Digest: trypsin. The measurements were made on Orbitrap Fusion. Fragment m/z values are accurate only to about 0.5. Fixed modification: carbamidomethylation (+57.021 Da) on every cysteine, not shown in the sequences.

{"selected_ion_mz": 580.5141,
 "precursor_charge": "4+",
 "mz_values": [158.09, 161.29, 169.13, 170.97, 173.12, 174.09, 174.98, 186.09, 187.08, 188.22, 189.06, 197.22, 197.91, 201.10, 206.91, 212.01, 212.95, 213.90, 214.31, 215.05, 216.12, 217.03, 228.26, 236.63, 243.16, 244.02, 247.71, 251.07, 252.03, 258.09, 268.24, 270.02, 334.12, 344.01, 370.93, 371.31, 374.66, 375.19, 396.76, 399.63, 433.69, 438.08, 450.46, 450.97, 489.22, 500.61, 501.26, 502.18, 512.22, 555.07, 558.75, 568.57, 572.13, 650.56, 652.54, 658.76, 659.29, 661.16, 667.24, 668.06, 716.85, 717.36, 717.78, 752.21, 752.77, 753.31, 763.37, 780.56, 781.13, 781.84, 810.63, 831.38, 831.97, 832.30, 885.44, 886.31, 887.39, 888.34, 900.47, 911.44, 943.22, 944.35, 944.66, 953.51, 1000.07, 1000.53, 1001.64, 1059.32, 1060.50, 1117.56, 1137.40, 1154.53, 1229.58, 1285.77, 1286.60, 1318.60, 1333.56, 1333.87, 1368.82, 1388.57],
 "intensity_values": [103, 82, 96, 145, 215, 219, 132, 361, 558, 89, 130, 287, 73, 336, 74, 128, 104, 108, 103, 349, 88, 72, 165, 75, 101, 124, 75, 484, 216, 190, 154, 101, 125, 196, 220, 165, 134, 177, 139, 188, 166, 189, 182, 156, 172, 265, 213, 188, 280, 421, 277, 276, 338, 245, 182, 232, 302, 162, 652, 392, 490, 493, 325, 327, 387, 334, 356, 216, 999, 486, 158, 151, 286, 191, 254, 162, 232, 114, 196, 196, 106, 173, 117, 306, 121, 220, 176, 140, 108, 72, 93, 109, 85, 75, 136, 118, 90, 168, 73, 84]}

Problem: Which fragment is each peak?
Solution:
y14^2+ 781.13
y11^2+ 667.24
a2 187.08
y12^2+ 716.85
y13^2+ 752.77
b2 215.05
b2-H2O 197.22
y8 885.44
b10 887.39
y9 1000.53
a3 or y2-NH3 258.09
y9 isotope 1001.64
y4 489.22
y8 isotope 886.31
b3-H2O 268.24
y15^2+ 831.38
b10 isotope 888.34
y11 1333.56

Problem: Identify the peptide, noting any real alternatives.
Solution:
- LTAEGGETGAVW(diox)DDGSHDDVKK, 85%

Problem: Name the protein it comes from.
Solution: Jacalin-related lectin 34 (JAL34, O04310), residues 409 to 430.

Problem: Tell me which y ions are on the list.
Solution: y4, y8, y9, y11, y12, y13, y14 and y15.

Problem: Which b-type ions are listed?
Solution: b2 and b10.

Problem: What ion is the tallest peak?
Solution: m/z 781.13 is identified as y14^2+, representing the last 14 residues (GAVWDDGSHDDVKK), charge 2+.